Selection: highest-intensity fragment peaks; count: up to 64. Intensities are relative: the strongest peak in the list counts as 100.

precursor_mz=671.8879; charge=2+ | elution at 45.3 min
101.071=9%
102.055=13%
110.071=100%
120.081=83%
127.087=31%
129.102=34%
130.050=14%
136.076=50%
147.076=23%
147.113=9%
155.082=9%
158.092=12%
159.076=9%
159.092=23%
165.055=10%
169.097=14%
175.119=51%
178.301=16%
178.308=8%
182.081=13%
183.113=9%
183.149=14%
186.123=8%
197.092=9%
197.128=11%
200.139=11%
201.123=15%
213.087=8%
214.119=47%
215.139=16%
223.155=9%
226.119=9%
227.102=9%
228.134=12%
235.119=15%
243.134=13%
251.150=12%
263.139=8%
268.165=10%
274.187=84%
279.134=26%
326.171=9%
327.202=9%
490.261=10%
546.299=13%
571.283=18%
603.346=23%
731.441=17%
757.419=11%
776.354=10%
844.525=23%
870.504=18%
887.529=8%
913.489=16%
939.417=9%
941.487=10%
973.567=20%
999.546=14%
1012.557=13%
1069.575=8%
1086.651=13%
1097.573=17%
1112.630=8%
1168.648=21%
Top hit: none found

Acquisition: Origin (species): Scylla paramamosain. Protease: trypsin. Acquisition details: instrument Orbitrap Fusion Lumos, fragmentation HCD.